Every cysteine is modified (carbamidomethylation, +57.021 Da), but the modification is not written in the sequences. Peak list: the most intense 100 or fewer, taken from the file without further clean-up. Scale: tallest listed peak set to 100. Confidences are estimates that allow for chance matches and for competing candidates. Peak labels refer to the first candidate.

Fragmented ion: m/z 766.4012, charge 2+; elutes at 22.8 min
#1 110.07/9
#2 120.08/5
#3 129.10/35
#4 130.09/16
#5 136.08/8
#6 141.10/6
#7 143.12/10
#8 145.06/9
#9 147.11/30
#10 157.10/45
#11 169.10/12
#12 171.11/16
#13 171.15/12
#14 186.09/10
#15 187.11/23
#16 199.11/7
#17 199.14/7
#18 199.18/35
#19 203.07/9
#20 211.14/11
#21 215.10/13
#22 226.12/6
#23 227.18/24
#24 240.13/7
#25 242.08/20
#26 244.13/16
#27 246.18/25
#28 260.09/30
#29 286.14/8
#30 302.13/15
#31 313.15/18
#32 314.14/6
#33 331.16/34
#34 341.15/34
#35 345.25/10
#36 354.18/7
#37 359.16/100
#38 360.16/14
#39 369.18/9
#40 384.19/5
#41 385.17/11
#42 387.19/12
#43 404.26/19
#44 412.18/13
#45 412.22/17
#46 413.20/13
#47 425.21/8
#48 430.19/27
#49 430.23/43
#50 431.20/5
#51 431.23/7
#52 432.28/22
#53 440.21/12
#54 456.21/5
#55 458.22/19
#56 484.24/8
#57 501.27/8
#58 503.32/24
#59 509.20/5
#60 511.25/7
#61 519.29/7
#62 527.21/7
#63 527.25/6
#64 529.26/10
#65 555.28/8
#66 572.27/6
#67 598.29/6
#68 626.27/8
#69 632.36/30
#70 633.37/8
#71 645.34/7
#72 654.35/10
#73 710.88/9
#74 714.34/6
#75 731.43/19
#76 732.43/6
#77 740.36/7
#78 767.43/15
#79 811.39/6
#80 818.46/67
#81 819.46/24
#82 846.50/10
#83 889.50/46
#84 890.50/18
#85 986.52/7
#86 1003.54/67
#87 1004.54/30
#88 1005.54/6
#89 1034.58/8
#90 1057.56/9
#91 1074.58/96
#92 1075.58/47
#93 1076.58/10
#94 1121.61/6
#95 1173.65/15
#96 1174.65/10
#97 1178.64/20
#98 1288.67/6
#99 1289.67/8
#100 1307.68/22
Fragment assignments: 129.10 [a2] | 130.09 [y1-NH3] | 143.12 [internal VA-CO] | 145.06 [internal GS] | 147.11 [y1] | 157.10 [b2] | 169.10 [internal SV-H2O] | 171.11 [internal VA] | 171.15 [internal VV-CO] | 186.09 [internal AN] | 187.11 [internal SV] | 199.14 [internal VV] | 203.07 [internal SD] | 215.10 [internal DV] | 226.12 [b3-H2O] | 242.08 [internal GSD-H2O] | 244.13 [b3] | 246.18 [y2] | 260.09 [internal GSD] | 286.14 [internal DVA] | 302.13 [internal SDV] | 331.16 [a4] | 341.15 [b4-H2O] | 345.25 [y3] | 359.16 [b4] | 360.16 [b4 13C] | 387.19 [internal ASVE] | 430.23 [a5] | 431.23 [a5 13C] | 432.28 [y4] | 440.21 [b5-H2O] | 458.22 [b5] | 501.27 [a6] | 503.32 [y5] | 511.25 [b6-H2O] | 529.26 [b6] | 632.36 [y6] | 633.37 [y6 13C] | 714.34 [b8] | 731.43 [y7] | 732.43 [y7 13C] | 818.46 [y8] | 819.46 [y8 13C] | 889.50 [y9] | 890.50 [y9 13C] | 986.52 [y10-NH3] | 1003.54 [y10] | 1004.54 [y10 13C] | 1005.54 [y10 13C2] | 1057.56 [y11-NH3] | 1074.58 [y11] | 1075.58 [y11 13C] | 1076.58 [y11 13C2] | 1173.65 [y12] | 1174.65 [y12 13C] | 1288.67 [y13] | 1289.67 [y13 13C]
Match: VGSDVANASVEASVVK (very strong, 99%)
Modified residues: none; Molecular formula: C64H110N18O25; Theoretical neutral mass: 1530.7890 Da; Mass error: -0.7 ppm; Intensity explained: 74%; Backbone bonds with an ion: 14 of 15; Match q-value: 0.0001; From protein: Large ribosomal subunit protein bL21 (rplU, C7G7S9); Organism: Roseburia intestinalis; Neutral mass: 1530.788 Da; Residues whose order the peaks leave open: V1-G2

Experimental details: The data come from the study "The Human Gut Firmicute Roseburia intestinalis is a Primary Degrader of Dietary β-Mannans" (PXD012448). The analysed material came from Roseburia intestinalis L1-82. The sample: strain: L1-82; genome: PRJNA30005; medium: YCFA with 0.5% glucose; time: mid-exponential phase. The peptides come from proteins digested with trypsin. MS2 spectra: HCD, acquired on Q Exactive.